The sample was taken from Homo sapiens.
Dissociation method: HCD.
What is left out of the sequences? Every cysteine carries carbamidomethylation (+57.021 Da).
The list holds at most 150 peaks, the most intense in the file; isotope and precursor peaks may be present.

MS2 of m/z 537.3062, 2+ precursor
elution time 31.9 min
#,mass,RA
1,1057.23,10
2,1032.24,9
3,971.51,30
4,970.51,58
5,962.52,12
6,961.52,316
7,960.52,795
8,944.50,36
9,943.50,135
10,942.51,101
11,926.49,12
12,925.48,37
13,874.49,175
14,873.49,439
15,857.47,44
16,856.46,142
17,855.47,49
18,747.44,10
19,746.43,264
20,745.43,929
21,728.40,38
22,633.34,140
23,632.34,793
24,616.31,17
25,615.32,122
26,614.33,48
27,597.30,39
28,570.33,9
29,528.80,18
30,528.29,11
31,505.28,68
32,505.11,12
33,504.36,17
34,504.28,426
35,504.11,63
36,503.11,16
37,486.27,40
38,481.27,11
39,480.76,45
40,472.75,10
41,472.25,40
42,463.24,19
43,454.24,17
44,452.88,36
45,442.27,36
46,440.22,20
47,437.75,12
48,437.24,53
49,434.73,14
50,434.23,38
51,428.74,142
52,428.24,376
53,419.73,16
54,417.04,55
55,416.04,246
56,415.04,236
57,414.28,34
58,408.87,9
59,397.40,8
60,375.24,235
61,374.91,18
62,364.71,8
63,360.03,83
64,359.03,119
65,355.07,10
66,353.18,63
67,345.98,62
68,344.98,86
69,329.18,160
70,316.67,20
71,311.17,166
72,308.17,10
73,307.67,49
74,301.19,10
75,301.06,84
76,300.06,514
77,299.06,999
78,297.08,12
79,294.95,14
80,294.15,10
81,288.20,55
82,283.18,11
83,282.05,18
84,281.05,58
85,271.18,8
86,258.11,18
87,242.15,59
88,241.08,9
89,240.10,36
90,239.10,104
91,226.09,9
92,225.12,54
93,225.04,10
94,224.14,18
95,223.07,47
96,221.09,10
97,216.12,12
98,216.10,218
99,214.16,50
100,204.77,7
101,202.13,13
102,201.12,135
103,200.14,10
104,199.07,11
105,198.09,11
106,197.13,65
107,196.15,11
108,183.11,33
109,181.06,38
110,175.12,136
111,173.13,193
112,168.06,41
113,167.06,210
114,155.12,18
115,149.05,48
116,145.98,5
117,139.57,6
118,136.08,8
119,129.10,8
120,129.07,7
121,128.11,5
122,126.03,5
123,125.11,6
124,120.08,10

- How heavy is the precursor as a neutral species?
  M = (m/z − 1.00728) × 2 = 1072.598 Da.

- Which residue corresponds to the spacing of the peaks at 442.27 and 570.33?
  That is a gap of 128.06, so it matches glutamine (Q) (residue mass 128.06).

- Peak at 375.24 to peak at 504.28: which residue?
  They sit 129.04 apart, and that matches glutamate (E) (residue mass 129.04).

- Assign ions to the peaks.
  745.43 y6
960.52 y8
632.34 y5
873.49 y7
504.28 y4
428.24 y7-H2O++
961.52 y8 isotope
746.43 y6 isotope
375.24 y3
216.10 internal SQ
173.13 a2
874.49 y7 isotope
311.17 b3-H2O
329.18 b3
856.46 y7-NH3
428.74 y7-H2O++ isotope
633.34 y5 isotope
175.12 y1
201.12 b2
943.50 y8-NH3
615.32 y5-NH3
942.51 y8-H2O
505.28 y4 isotope
242.15 internal QL
288.20 y2
437.24 y7++
214.16 internal QL-CO
855.47 y7-H2O
307.67 y5-H2O++
614.33 y5-H2O
480.76 y8++
857.47 y7-NH3 isotope
472.25 y8-NH3++
486.27 y4-H2O
728.40 y6-NH3
442.27 b4
944.50 y8-NH3 isotope
240.10 internal QE-H2O
414.28 a4
183.11 b2-H2O
316.67 y5++
528.80 p-NH3++
258.11 internal QE
202.13 b2 isotope
962.52 y8 2nd isotope
437.75 y7++ isotope
198.09 internal SQ-H2O
481.27 y8++ isotope
472.75 y8-NH3++ isotope
308.17 y5-H2O++ isotope
301.19 a3
570.33 b5
271.18 y2-NH3
364.71 y6-NH3++

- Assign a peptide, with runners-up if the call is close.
  ISQLQESIR
Probability correct: 0.99